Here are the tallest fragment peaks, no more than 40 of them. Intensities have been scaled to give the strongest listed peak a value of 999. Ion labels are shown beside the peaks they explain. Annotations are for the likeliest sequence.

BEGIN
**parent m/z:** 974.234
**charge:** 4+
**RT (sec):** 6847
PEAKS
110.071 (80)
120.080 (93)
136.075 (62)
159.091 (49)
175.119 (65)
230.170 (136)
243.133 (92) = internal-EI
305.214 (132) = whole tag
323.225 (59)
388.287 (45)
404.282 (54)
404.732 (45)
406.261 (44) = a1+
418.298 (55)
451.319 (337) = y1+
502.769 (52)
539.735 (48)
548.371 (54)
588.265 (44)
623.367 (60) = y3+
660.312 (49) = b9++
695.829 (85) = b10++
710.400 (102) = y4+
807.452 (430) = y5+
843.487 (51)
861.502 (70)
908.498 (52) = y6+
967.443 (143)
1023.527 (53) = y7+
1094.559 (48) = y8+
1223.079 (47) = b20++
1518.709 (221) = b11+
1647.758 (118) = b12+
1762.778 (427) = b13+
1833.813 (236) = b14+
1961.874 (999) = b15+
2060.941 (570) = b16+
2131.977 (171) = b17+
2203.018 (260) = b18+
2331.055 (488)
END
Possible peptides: {"(+304.21)-EEGGENRDQAQEDAQVAAEILEIADTPSGDK(+304.21)": "confident"}
Mods: a TMTpro tag on the N-terminus and a TMTpro tag on K31; Molecular formula: C149[13C]14H263N41[15N]4O64; Monoisotopic mass: 3892.9060 Da; Explained intensity: 73%; Bonds covered: 18 of 30; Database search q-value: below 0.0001; From protein: Annexin A6 (Anxa6, P14824); Position in protein: 510-540; Species: Mus musculus; Precursor neutral mass: 3892.907 Da; Residues whose order the peaks leave open: E1-Q9, E19-I20, L21-I23, G29-D30

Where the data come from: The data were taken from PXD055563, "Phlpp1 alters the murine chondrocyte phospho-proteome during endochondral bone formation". This sample is of Mus musculus origin. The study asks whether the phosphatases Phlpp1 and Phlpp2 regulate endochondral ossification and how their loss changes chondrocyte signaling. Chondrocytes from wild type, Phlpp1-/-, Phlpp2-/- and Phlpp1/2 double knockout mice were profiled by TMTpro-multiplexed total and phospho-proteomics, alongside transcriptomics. Sample details: material: chondrocytes; extract: total protein (unenriched); fraction: 06. Digested with trypsin. MS instrument: Orbitrap Fusion Lumos.